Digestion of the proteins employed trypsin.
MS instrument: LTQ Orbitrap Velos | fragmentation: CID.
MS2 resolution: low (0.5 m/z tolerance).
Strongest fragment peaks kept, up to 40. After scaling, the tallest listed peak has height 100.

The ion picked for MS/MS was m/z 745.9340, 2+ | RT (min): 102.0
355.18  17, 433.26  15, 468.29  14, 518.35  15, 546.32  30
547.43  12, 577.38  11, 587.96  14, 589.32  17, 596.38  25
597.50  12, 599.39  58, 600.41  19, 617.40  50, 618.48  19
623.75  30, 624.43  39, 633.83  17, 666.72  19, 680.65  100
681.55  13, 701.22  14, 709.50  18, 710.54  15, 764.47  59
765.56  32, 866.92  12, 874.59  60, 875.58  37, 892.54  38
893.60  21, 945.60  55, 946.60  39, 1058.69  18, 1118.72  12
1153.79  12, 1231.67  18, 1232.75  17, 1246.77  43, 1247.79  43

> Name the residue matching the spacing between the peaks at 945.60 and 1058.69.
A residue mass of 113.08, that of leucine or isoleucine (L/I), matches the observed gap of 113.09.

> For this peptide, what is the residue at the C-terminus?
That is leucine or isoleucine (L/I).

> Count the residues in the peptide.
Length: 13 residues.

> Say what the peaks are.
y(5)	599.39
y(7)	874.59
y(8)	945.60
y(9)	1058.69
b(4)	433.26
b(5)	546.32
b(6)	617.40
b(7)	764.47
b(8)	892.54
b(10)	1118.72
b(11)	1246.77
b(12)(2+)	680.65
y(6)-H2O	709.50
a(5)	518.35
y(3)-H2O or y(6)-H2O(2+)	355.18
b(5) 13C	547.43
y(5) 13C	600.41
b(6) 13C	618.48
b(7) 13C	765.56
y(7) 13C	875.58
b(8) 13C	893.60
y(8) 13C	946.60

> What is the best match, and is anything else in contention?
1) GVLYLAFKPEQIL	firm, 99%

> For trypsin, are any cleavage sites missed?
None were missed.